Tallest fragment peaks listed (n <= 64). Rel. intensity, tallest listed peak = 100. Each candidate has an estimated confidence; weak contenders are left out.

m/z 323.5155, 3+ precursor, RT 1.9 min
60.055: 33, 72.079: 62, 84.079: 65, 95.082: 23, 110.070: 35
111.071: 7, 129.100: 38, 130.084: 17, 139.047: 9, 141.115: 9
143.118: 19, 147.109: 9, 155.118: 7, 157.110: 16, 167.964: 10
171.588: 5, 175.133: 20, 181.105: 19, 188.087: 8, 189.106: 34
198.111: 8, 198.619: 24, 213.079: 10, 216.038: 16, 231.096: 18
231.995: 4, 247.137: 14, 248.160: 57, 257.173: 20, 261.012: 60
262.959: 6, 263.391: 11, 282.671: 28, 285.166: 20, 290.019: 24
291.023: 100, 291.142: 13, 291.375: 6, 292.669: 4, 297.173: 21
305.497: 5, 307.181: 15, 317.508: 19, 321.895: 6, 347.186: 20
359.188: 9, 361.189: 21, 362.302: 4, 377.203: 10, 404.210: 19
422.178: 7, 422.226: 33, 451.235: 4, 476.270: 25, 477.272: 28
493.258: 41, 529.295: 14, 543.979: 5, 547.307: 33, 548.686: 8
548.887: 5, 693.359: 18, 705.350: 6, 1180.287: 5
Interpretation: RQHAVETK (confident, 99%)
Molecular formula: C40H69N15O13
Protein's organism: Haloferax mediterranei
Order not shown by the fragments: R1-Q2, T7-K8
Peak identities:
248.16  y2+
377.20  y3+
189.11  y3++
476.27  y4+
547.31  y5+
285.17  b2+
422.23  b3+
493.26  b4+
247.14  b4++
361.19  b6++
130.08  y1-NH3+
359.19  y3-H2O+
529.30  y5-H2O+
404.21  b3-H2O+
257.17  a2+
317.51  precursor-H2O+++
72.08  V immonium
84.08  K-NH3 immonium
110.07  H immonium

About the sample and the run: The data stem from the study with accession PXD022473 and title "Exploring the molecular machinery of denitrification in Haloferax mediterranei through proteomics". Sample origin: Haloferax mediterranei ATCC 33500. Protein cleavage by trypsin. Fragmentation | CID.